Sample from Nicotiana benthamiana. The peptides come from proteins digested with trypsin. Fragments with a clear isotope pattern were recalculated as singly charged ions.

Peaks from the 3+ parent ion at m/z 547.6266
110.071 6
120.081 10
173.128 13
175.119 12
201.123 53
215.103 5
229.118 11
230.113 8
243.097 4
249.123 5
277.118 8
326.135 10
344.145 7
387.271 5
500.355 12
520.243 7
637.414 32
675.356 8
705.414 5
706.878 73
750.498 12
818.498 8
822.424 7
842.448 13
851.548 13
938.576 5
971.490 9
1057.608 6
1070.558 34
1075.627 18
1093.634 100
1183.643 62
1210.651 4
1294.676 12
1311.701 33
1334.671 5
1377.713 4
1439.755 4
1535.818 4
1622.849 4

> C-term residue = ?
Arginine, symbol R.

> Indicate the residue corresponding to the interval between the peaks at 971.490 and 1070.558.
The match is valine (V): gap 99.068, residue mass 99.068.

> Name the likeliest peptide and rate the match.
1. DITQLVEVRPEGER	near certain, 99%

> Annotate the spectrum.
175.119 is y1 | 201.123 is a2 | 229.118 is b2 | 230.113 is int. TQ | 706.878 is y12^2 | 842.448 is y7 | 971.490 is y8 | 1070.558 is y9 | 1183.643 is y10 | 1294.676 is y11-17 | 1311.701 is y11

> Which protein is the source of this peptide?
RNA helicase (LOC104238888, A0A1U7XYS9, Nicotiana sylvestris), residues 716 to 729 (other genes whose proteins hold it: 1).